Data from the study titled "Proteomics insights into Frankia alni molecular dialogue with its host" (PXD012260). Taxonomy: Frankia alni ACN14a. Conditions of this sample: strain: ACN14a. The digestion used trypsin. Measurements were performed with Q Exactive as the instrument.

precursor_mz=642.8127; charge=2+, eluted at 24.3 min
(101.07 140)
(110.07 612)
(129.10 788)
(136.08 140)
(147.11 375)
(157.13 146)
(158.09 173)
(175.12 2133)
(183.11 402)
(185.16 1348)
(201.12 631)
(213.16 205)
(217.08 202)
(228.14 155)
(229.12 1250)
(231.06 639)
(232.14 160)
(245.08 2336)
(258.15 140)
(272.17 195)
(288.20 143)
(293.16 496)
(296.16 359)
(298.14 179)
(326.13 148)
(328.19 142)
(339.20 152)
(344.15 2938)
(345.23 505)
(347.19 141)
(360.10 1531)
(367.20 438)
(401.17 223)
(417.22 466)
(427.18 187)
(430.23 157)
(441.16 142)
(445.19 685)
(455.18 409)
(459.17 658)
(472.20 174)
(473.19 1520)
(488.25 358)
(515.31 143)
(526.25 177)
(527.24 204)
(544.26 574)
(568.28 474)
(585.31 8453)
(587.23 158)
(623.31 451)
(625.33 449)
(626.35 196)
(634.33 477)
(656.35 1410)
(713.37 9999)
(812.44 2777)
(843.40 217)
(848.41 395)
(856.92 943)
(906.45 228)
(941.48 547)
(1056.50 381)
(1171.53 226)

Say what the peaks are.
- 158.09: y1-17
- 175.12: y1
- 201.12: a2
- 217.08: int(DE-28)
- 228.14: int(VGA)
- 229.12: b2
- 231.06: int(DD)
- 232.14: y2
- 245.08: int(DE)
- 293.16: y7^2
- 326.13: b3-18
- 344.15: b3
- 360.10: int(DDE)
- 401.17: int(DEVG)
- 417.22: y5
- 445.19: a4
- 455.18: b4-18
- 459.17: int(DDEV)
- 473.19: b4
- 488.25: y6
- 568.28: y7-17
- 585.31: y7
- 656.35: y8
- 713.37: y9
- 812.44: y10
- 941.48: y11
- 1056.50: y12
- 1171.53: y13

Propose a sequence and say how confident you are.
LDDEVGAPAGGAGR [0.99]

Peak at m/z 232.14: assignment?
The peak at m/z 232.14 comes from y2, that is, the last 2 residues (GR), charge 1+.

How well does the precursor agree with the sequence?
The error is +0.2 ppm, given a calculated m/z of 642.8126.

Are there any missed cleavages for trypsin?
There are none.